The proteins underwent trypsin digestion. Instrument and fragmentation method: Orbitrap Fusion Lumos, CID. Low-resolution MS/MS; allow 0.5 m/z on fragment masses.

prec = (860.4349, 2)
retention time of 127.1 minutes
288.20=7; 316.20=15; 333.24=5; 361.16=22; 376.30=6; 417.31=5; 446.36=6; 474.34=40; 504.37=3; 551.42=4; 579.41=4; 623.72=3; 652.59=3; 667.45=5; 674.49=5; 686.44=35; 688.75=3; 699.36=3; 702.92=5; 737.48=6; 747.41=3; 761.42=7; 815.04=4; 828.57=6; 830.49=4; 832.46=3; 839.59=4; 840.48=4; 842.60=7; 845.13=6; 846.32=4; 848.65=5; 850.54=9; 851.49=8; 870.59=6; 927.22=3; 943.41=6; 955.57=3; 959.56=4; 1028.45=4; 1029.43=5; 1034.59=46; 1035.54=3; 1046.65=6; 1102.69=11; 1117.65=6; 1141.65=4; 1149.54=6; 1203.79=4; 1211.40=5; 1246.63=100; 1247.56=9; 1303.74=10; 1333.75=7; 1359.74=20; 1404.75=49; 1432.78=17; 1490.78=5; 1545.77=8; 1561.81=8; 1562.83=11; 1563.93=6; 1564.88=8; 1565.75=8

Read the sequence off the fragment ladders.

Precursor neutral mass is 1718.855 Da (m/z 860.4349, charge state 2+).

The y-ion series, read from the C-terminus, with a start of 19.018 (water plus a proton):
y2 288.20: +269.18 = possibly L/I + R
y3 417.31: +129.11 = E
y 674.49: +257.18 = possibly A + W, or C(+57.02) + P, or E + Q, or R + T
y 761.42: +86.93 = S
y 1034.59: +273.17 = possibly C(+57.02) + L/I, or S + W
y 1149.54: +114.95 = D
y 1246.63: +97.09 = P
y 1359.74: +113.11 = L/I
What is left from the last y ion to MH+: 360.12 = M with the terminal +229.16

We read the b series from the N-terminus, starting from a proton (1.007):
b1 361.16: +360.15 = M with the terminal +229.16
b 686.44: +325.28 = an open gap
b 959.56: +273.12 = possibly C(+57.02) + L/I, or S + W
b 1046.65: +87.09 = S
b 1117.65: +71.00 = A
b 1303.74: +186.09 = possibly W, or A + D, or E + G, or S + V
b 1432.78: +129.04 = E
b 1545.77: +112.99 = L/I
Beyond the last b ion, up to the whole peptide (MH+, less water): 156.08 = R

What the steps support is [+229.1629]-MLPD[gap 273.12]SA[gap 186.09]ELR; they leave the rest open. Mass does not tell L from I, so L stands for either.

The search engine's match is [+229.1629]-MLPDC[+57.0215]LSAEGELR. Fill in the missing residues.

The gap of 273.12 is C[+57.0215]L, calculated 273.115.
The gap of 186.09 is EG, calculated 186.064.
Calculated mass 1718.853 Da; observed 1718.855 Da.

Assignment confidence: confident
What each peak is: 1246.63 [y11], 1404.75 [a11], 1034.59 [y9], 474.34 [y4 or b2], 686.44 [b4], 361.16 [b1], 1359.74 [y12], 1432.78 [b11], 1303.74 [b10], 1247.56 [y11 13C], 1545.77 [b12], 288.20 [y2], 761.42 [y7], 1046.65 [b7], 1117.65 [b8], 828.57 [b5-H2O], 446.36 [a2], 1149.54 [y10], 674.49 [y6], 333.24 [a1], 417.31 [y3], 959.56 [b6], 1035.54 [y9 13C]